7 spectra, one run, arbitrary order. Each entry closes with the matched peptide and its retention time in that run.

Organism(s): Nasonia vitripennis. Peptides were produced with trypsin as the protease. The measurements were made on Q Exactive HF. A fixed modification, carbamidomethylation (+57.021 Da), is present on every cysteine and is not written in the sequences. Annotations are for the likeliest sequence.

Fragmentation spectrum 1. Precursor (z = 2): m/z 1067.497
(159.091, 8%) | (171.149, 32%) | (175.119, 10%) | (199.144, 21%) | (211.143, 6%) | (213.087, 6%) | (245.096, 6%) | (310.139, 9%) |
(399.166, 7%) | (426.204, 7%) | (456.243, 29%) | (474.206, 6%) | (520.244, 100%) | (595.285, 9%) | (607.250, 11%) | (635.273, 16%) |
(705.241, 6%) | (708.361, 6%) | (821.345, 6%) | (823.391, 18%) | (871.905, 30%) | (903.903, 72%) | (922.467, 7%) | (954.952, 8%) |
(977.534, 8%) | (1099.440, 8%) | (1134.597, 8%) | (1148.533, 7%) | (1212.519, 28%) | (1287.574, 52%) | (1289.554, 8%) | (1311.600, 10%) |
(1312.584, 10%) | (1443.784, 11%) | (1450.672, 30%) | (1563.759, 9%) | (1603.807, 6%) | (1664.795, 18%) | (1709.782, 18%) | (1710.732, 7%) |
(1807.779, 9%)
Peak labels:
| m/z | ion |
|---|---|
| 520.244 | y(4)+ |
| 635.273 | y(5)+ |
| 821.345 | y(6)+ |
| 1099.440 | y(8)+ |
| 1212.519 | y(9)+ |
| 1311.600 | y(10)+ |
| 1709.782 | y(13)+ |
| 903.903 | y(14)++ |
| 199.144 | b(2)+ |
| 823.391 | b(7)+ |
| 922.467 | b(8)+ |
| 456.243 | y(4)-CH4SO+ |
| 1148.533 | y(9)-CH4SO+ |
| 871.905 | y(14)-CH4SO++ |
| 171.149 | a(2)+ |
| 213.087 | int PD |
| 245.096 | int PM[Oxidation] |
| 310.139 | int PPD |
| 399.166 | int PDW |
| 595.285 | int PPDWV |
| 159.091 | immonium W |
Best hit: VVEPPDWVLDYWDPM[Oxidation]EK
Certainty: 99%
Also possible: n/a
Recorded at 86.3 min

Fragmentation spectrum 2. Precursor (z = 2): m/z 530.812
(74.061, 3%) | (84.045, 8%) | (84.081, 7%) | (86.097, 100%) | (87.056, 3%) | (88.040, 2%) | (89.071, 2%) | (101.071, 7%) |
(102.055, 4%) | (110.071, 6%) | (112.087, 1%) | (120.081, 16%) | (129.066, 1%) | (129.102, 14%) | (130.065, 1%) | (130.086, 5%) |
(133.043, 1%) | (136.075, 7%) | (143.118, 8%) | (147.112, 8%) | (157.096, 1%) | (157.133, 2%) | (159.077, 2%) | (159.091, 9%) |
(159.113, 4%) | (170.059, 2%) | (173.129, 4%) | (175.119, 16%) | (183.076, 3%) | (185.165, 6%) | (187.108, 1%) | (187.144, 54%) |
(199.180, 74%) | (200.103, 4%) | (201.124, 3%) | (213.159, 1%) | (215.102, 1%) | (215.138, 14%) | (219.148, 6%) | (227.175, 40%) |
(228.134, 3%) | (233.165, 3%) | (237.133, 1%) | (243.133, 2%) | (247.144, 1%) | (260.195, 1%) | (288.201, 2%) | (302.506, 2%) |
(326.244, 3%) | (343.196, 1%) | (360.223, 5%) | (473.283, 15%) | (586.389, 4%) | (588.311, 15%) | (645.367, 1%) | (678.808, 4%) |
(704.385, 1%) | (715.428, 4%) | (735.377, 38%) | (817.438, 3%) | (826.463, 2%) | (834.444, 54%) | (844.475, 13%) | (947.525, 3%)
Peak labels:
| m/z | ion |
|---|---|
| 175.119 | y(1)+ |
| 288.201 | y(2)+ |
| 473.283 | y(4)+ |
| 588.311 | y(5)+ |
| 735.377 | y(6)+ |
| 834.444 | y(7)+ |
| 947.525 | y(8)+ |
| 227.175 | b(2)+ |
| 326.244 | b(3)+ |
| 199.180 | a(2)+ |
| 185.165 | int IV-CO |
| 213.159 | int IV |
| 219.148 | int VF-CO |
| 247.144 | int VF |
| 86.097 | immonium L/I |
| 87.056 | immonium N |
| 88.040 | immonium D |
| 112.087 | immonium R-NH3 |
| 120.081 | immonium F |
Best hit: LIVFDNALR
Certainty: 99%
Also possible: n/a
Recorded at 67.8 min

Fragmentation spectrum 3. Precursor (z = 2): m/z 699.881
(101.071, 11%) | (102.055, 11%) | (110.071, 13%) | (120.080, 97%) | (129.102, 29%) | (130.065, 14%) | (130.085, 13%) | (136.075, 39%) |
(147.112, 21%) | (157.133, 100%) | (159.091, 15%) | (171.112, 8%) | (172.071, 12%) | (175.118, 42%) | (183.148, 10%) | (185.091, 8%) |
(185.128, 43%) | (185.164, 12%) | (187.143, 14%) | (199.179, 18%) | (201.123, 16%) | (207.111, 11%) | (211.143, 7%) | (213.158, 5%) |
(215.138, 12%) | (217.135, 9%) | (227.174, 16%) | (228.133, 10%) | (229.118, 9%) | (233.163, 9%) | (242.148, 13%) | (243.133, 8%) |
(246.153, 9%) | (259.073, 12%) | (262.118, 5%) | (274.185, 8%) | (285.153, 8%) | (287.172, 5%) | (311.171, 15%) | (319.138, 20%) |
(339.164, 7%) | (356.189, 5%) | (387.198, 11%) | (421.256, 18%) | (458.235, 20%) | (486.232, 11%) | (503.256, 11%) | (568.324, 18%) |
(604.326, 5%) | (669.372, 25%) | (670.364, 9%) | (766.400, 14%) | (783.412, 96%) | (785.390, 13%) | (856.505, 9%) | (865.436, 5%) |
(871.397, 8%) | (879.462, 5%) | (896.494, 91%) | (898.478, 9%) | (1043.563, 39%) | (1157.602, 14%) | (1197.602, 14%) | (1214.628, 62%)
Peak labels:
| m/z | ion |
|---|---|
| 175.118 | y(1)+ |
| 274.185 | y(2)+ |
| 421.256 | y(3)+ |
| 568.324 | y(4)+ |
| 669.372 | y(5)+ |
| 783.412 | y(6)+ |
| 896.494 | y(7)+ |
| 1043.563 | y(8)+ |
| 1157.602 | y(9)+ |
| 1214.628 | y(10)+ |
| 185.128 | b(2)+ |
| 242.148 | b(3)+ |
| 356.189 | b(4)+ |
| 503.256 | b(5)+ |
| 879.462 | y(7)-NH3+ |
| 1197.602 | y(10)-NH3+ |
| 339.164 | b(4)-NH3+ |
| 486.232 | b(5)-NH3+ |
| 157.133 | a(2)+ |
| 171.112 | int LG |
| 172.071 | int GN |
| 228.133 | int LN |
| 262.118 | int NF |
| 285.153 | int LGN |
| 319.138 | int GNF |
| 120.080 | immonium F |
Best hit: ALGNFLNTFFVR
Certainty: 99%
Also possible: n/a
Recorded at 85.8 min

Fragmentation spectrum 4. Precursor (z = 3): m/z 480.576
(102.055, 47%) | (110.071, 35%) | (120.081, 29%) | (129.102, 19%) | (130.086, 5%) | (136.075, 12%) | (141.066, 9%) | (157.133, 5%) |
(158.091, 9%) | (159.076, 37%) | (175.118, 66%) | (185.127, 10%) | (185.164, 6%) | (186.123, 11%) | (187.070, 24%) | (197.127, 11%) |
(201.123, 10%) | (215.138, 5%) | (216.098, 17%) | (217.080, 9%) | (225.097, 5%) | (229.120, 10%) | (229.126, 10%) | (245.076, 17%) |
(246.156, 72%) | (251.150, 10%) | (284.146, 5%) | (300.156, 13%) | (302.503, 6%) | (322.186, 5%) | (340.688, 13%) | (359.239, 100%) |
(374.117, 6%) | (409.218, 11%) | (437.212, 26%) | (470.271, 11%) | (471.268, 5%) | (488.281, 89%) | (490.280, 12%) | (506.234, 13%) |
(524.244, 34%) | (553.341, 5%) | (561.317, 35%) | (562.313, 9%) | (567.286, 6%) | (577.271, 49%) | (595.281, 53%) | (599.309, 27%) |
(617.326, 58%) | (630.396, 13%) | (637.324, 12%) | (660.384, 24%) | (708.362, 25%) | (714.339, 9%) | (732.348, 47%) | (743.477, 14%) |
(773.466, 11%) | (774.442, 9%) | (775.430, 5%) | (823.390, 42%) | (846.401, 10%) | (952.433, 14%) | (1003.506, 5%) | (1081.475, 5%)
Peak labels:
| m/z | ion |
|---|---|
| 175.118 | y(1)+ |
| 246.156 | y(2)+ |
| 359.239 | y(3)+ |
| 488.281 | y(4)+ |
| 617.326 | y(5)+ |
| 732.348 | y(6)+ |
| 1003.506 | y(9)+ |
| 187.070 | b(2)+ |
| 300.156 | b(3)+ |
| 437.212 | b(4)+ |
| 524.244 | b(5)+ |
| 595.281 | b(6)+ |
| 708.362 | b(7)+ |
| 823.390 | b(8)+ |
| 952.433 | b(9)+ |
| 1081.475 | b(10)+ |
| 158.091 | y(1)-NH3+ |
| 229.126 | y(2)-NH3+ |
| 470.271 | y(4)-H2O+ |
| 599.309 | y(5)-H2O+ |
| 714.339 | y(6)-H2O+ |
| 506.234 | b(5)-H2O+ |
| 577.271 | b(6)-H2O+ |
| 159.076 | a(2)+ |
| 409.218 | a(4)+ |
| 567.286 | a(6)+ |
| 157.133 | int AL-CO |
| 185.127 | int AL |
| 201.123 | int LD-CO |
| 217.080 | int DE-CO |
| 225.097 | int HS |
| 229.120 | int LD |
| 245.076 | int DE |
| 251.150 | int LH |
| 322.186 | int ALH |
| 374.117 | int DEE |
| 102.055 | immonium E |
| 110.071 | immonium H |
Best hit: DALHSALDEELAR
Certainty: 99%
Also possible: n/a
Probable second peptide in the scan: GELVALMAR/2 at m/z 480.27, with y(4)+ 490.280, y(5)+ 561.317, y(6)+ 660.384, y(7)+ 773.466
Recorded at 58.3 min

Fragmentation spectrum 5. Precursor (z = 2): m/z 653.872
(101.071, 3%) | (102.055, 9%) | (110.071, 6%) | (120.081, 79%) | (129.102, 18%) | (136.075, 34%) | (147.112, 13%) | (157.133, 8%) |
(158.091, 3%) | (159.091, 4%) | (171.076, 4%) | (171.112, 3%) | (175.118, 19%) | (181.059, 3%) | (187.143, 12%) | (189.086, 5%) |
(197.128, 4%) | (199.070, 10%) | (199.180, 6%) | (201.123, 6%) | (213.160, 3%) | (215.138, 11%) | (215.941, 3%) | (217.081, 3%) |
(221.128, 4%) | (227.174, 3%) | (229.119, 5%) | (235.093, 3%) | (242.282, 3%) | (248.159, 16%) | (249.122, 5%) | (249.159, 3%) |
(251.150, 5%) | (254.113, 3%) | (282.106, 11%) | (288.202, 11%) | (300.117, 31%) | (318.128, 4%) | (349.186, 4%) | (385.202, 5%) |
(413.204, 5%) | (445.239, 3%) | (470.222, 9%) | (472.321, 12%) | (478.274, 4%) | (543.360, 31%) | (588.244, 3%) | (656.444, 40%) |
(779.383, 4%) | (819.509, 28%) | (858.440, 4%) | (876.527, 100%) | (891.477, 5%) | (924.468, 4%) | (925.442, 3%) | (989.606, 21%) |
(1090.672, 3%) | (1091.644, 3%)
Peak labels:
| m/z | ion |
|---|---|
| 175.118 | y(1)+ |
| 288.202 | y(2)+ |
| 472.321 | y(4)+ |
| 543.360 | y(5)+ |
| 656.444 | y(6)+ |
| 819.509 | y(7)+ |
| 876.527 | y(8)+ |
| 989.606 | y(9)+ |
| 1090.672 | y(10)+ |
| 217.081 | b(2)+ |
| 318.128 | b(3)+ |
| 158.091 | y(1)-NH3+ |
| 199.070 | b(2)-H2O+ |
| 300.117 | b(3)-H2O+ |
| 413.204 | b(4)-H2O+ |
| 470.222 | b(5)-H2O+ |
| 102.055 | a(1)+ |
| 189.086 | a(2)+ |
| 171.112 | int LG |
| 187.143 | int TL-CO |
| 197.128 | int TL-H2O |
| 199.180 | int LL-CO |
| 215.138 | int TL |
| 227.174 | int LL |
| 136.075 | immonium Y |
Best hit: ESTLGYLAALLR
Certainty: 99%
Also possible: n/a
Recorded at 86.7 min

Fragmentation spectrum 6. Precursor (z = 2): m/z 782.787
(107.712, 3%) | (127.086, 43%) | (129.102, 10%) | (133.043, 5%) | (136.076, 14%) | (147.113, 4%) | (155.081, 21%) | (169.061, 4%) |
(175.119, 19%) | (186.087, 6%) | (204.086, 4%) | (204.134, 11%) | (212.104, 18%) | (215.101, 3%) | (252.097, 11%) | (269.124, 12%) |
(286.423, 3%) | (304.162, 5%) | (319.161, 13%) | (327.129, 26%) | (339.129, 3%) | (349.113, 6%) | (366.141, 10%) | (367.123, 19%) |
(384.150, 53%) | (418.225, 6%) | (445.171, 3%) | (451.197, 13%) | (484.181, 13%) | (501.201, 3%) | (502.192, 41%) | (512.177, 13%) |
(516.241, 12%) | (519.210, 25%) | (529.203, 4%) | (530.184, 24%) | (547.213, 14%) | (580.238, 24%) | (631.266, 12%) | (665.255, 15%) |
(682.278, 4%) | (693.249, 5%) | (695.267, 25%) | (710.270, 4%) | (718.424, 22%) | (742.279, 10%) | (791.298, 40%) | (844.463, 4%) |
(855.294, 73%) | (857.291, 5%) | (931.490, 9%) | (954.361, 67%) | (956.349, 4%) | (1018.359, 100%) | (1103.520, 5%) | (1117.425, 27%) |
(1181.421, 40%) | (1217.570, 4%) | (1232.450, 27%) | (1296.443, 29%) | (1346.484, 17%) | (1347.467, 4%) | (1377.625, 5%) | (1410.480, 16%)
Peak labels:
| m/z | ion |
|---|---|
| 175.119 | y(1)+ |
| 304.162 | y(2)+ |
| 451.197 | y(3)+ |
| 580.238 | y(4)+ |
| 695.267 | y(5)+ |
| 855.294 | y(6)+ |
| 1018.359 | y(7)+ |
| 1181.421 | y(8)+ |
| 1296.443 | y(9)+ |
| 1410.480 | y(10)+ |
| 155.081 | b(2)+ |
| 269.124 | b(3)+ |
| 384.150 | b(4)+ |
| 547.213 | b(5)+ |
| 710.270 | b(6)+ |
| 516.241 | y(4)-CH4SO+ |
| 631.266 | y(5)-CH4SO+ |
| 791.298 | y(6)-CH4SO+ |
| 954.361 | y(7)-CH4SO+ |
| 1117.425 | y(8)-CH4SO+ |
| 1232.450 | y(9)-CH4SO+ |
| 1346.484 | y(10)-CH4SO+ |
| 252.097 | b(3)-NH3+ |
| 366.141 | b(4)-H2O+ |
| 367.123 | b(4)-NH3+ |
| 529.203 | b(5)-H2O+ |
| 530.184 | b(5)-NH3+ |
| 693.249 | b(6)-NH3+ |
| 127.086 | a(2)+ |
| 682.278 | a(6)+ |
| 212.104 | int PN |
| 327.129 | int PND |
| 133.043 | immonium C(cam) |
| 136.076 | immonium Y |
Best hit: GPNDYYCDEM[Oxidation]ER
Certainty: 99%
Also possible: n/a
Recorded at 29.8 min

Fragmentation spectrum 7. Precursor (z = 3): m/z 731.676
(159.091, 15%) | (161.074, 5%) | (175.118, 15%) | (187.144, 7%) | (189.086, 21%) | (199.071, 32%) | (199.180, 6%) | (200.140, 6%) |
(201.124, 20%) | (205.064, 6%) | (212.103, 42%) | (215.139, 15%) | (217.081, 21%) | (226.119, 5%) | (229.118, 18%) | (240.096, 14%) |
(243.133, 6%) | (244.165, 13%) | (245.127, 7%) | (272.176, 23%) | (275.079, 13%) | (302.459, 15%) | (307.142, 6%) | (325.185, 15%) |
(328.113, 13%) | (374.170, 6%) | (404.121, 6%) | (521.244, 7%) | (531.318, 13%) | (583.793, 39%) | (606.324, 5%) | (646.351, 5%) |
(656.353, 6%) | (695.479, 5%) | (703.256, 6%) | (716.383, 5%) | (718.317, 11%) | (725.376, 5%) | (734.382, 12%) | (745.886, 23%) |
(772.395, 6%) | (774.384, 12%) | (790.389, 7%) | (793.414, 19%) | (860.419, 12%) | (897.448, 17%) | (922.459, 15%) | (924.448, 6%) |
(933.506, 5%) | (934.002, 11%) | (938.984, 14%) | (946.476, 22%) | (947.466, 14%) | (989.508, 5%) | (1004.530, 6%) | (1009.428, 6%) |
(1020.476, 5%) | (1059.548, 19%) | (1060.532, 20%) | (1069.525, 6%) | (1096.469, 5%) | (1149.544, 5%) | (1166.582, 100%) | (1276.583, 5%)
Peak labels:
| m/z | ion |
|---|---|
| 531.318 | y(5)+ |
| 646.351 | y(6)+ |
| 793.414 | y(7)+ |
| 922.459 | y(8)+ |
| 1069.525 | y(9)+ |
| 1166.582 | y(10)+ |
| 583.793 | y(10)++ |
| 745.886 | y(13)++ |
| 860.419 | y(15)++ |
| 924.448 | y(16)++ |
| 217.081 | b(2)+ |
| 703.256 | b(6)+ |
| 1149.544 | y(10)-NH3+ |
| 199.071 | b(2)-H2O+ |
| 328.113 | b(3)-H2O+ |
| 1009.428 | b(9)-H2O+ |
| 189.086 | a(2)+ |
| 325.185 | int PNI |
| 374.170 | int PFE |
Best hit: DTEQDNPNIPFEFDAANKK
Certainty: 99%
Also possible: n/a
Recorded at 60.6 min